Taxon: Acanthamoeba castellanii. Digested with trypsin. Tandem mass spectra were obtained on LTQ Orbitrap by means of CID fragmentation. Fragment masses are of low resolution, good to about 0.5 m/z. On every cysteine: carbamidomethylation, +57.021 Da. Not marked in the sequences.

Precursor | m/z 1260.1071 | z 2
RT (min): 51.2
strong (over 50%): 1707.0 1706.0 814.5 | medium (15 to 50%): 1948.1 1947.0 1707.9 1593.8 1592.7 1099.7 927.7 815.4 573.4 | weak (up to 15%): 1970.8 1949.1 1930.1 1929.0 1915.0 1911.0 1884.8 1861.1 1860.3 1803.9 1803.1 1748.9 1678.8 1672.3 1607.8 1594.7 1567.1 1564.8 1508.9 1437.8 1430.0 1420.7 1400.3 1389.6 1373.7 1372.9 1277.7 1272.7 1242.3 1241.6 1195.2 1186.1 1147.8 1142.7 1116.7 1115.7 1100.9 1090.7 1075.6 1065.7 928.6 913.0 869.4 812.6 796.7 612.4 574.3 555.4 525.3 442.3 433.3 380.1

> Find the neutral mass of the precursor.
2518.200 Da, the result of (m/z minus 1.00728) times 2.

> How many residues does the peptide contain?
24 residues in total.

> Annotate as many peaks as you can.
573.4 [y6], 814.5 [y9], 927.7 [y10], 1090.7 [y11], 1147.8 [y12], 1420.7 [y15], 1707.9 [y17], 442.3 [b4], 812.6 [b7], 1099.7 [b9], 1372.9 [b12], 1592.7 [b14], 1706.0 [b15], 1803.1 [b16], 1947.0 [b18], 1115.7 [b21 2+], 555.4 [y6-H2O], 1929.0 [b18-H2O], 1564.8 [a14], 574.3 [y6 13C], 815.4 [y9 13C], 928.6 [y10 13C], 1100.9 [b9 13C], 1593.8 [b14 13C], 1707.0 [b15 13C], 1948.1 [b18 13C]

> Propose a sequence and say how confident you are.
SRPTQELTWGSEGYLPGSPGEASL (prob. 99%)

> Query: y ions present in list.
y6, y9, y10, y11, y12, y15 and y17.

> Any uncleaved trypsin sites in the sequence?
It has none.

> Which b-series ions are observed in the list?
b4, b7, b9, b12, b14, b15, b16, b18 and b21.